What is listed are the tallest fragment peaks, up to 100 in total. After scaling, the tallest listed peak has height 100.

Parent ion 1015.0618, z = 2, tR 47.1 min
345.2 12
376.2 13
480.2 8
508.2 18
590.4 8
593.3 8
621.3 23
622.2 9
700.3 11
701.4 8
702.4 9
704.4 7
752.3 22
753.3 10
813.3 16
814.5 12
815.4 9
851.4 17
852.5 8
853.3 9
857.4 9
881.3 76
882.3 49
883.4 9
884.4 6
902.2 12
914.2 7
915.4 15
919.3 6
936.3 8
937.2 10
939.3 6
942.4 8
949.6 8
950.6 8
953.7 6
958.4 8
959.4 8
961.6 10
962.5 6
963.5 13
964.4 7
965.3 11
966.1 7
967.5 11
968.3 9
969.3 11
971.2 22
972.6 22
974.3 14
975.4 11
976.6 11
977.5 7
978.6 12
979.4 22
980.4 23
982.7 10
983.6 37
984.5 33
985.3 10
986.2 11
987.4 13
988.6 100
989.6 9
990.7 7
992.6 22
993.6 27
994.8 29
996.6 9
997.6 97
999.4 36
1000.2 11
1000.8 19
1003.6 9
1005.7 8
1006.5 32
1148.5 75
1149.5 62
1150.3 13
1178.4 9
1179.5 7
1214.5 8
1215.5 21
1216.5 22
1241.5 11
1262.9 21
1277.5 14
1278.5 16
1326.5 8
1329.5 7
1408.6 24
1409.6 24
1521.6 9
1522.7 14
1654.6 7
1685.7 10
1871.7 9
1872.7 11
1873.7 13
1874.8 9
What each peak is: 345.2: b1 | 376.2: y1 | 480.2: a2 | 508.2: b2 | 590.4: y3 | 593.3: a3 | 621.3: b3 | 622.2: b3 M+1 | 704.4: y4 | 752.3: b4 | 753.3: b4 M+1 | 851.4: y5 | 852.5: y5 M+1 | 853.3: a5 | 881.3: b5 | 882.3: b5 M+1 | 1006.5: p-H2O^2+ | 1148.5: y8 | 1149.5: y8 M+1 | 1178.4: b8 | 1179.5: b8 M+1 | 1277.5: y9 | 1408.6: y10 | 1409.6: y10 M+1 | 1521.6: y11 | 1522.7: b11-H2O
Assignment: [+229.1629]-DYIMEPSIFNTLK[+229.1629] 99%
Chemical formula: C88[13C]8H151N17[15N]2O26S | Theoretical neutral mass: 2028.1007 Da | Intensity explained: 34% | Bond coverage: 9 of 12 | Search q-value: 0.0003 | Protein: Negative elongation factor C/D (NELFCD, Q8IXH7) | Species: Homo sapiens | Stretches of unproven order: P6-I8, T11-L12

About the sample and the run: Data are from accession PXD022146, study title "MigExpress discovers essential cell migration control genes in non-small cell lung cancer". In terms of species, the sample is from Homo sapiens. Recorded for this sample: material: cultured cells (cell lysate); medium: RPMI with 10% FBS. For digestion, trypsin was used. Fragmentation was carried out by CID, with Orbitrap Fusion Lumos as the instrument. The fragment scans are low resolution (about ±0.5 m/z).